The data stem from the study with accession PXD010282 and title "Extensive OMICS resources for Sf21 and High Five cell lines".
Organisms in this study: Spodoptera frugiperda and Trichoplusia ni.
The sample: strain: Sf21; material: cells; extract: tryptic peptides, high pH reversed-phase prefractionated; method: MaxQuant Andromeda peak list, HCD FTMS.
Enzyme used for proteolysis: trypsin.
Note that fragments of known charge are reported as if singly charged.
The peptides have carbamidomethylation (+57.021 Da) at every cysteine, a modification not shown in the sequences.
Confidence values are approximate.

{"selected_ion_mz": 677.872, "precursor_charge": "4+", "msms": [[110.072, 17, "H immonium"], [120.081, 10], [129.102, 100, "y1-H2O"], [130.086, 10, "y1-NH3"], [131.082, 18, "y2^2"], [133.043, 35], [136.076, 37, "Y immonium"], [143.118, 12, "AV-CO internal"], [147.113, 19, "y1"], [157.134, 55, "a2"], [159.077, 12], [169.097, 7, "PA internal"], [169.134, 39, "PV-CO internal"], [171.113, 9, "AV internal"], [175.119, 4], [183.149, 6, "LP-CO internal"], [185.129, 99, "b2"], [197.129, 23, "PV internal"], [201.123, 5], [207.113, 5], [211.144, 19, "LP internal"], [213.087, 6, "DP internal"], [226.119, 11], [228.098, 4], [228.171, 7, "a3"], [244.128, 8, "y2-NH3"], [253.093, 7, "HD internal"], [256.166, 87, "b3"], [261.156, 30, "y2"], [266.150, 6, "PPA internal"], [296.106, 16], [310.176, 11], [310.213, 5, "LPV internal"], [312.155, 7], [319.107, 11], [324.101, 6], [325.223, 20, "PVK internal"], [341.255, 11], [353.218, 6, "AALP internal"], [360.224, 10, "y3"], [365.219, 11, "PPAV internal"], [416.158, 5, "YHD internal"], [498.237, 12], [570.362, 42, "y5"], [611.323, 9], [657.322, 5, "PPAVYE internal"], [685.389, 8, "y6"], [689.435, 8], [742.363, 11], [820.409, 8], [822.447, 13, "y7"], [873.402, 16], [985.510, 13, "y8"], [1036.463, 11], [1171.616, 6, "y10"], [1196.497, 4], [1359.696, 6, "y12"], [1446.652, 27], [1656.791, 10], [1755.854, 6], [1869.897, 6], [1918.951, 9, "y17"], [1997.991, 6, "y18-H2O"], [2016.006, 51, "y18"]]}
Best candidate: IAALPVKPPAVYETSSVYHDPLVNK (prob. 99%)
Monoisotopic mass: 2707.4585 Da
Matched intensity: 75%
Backbone bonds with an ion: 13 of 24
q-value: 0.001
Source protein: 28S ribosomal protein S7, mitochondrial (LOC118264212, A0A2H1VLV9)
Position in protein: 64-88
Species: Spodoptera frugiperda